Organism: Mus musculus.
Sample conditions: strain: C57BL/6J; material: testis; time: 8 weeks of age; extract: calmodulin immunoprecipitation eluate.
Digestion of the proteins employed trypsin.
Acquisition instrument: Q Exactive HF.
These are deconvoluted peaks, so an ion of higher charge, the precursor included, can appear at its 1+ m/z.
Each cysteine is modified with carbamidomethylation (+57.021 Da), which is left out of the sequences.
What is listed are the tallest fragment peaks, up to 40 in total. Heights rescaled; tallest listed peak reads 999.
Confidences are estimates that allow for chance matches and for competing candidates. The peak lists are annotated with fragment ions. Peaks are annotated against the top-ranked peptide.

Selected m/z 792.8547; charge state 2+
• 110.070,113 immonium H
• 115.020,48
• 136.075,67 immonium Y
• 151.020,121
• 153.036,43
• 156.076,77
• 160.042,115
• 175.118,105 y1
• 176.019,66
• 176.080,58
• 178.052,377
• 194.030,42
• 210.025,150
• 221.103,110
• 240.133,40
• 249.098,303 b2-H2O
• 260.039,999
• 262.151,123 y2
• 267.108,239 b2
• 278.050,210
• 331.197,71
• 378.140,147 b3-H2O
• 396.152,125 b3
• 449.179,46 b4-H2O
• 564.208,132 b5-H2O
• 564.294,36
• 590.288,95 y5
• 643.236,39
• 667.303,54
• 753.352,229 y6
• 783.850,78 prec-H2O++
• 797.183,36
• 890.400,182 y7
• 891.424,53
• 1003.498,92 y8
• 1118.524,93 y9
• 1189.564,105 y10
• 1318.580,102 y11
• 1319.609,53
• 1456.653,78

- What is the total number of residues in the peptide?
  The peptide is 13 residues long.

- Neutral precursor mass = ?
  Applying (m/z − 1.00728) × 2 yields 1583.695 Da.

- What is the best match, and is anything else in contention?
  EHEADLHYAQESR
P(correct): 0.99
Other candidates: none found

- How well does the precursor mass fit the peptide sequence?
  The m/z should be 792.8555 in theory, so the error is -1.0 ppm.

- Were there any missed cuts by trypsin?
  There are none.

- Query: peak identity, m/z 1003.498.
  Peak at m/z 1003.498, assigned y8: the last 8 residues (LHYAQESR), charge 1+.

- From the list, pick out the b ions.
  b2 and b3.